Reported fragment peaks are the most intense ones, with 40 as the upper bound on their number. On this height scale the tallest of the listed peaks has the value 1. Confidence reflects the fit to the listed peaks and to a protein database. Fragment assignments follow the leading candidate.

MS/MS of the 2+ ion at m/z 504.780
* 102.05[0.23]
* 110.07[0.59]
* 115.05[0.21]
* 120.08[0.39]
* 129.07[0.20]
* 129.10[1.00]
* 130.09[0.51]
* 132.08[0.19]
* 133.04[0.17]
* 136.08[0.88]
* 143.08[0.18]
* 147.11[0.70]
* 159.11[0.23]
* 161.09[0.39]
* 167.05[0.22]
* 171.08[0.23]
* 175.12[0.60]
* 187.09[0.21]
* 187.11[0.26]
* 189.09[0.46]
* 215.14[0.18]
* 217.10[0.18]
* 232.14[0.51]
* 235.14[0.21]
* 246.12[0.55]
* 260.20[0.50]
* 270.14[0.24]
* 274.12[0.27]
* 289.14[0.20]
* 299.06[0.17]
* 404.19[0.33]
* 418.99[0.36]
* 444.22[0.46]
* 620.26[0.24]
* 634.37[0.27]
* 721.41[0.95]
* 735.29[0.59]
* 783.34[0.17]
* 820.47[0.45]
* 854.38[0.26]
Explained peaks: 147.11: y1 +K | 260.20: y2 +I | 634.37: y6 | 721.41: y7 +S | 820.47: y8 +V | 189.09: b2 +TS | 129.10: y1-H2O | 130.09: y1-NH3 | 171.08: b2-H2O | 270.14: b3-H2O | 161.09: a2
Possible peptides:
1. TSVSSSTVIK (near certain, 99%)
Modified residues: none
Backbone bonds with an ion: 5 of 9
Protein: Disco-interacting protein 2-like (LOC116290062, A0A6P8HBB4)
Position in protein: 116-125
Measured neutral mass: 1007.545 Da

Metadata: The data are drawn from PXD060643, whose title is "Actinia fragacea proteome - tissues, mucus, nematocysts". The material is from Actinia fragacea. Sample details: extract: SDT buffer protein extract, trypsin digest. The proteins were cleaved with trypsin. Instrument used: Q Exactive HF. Fragmentation used: HCD.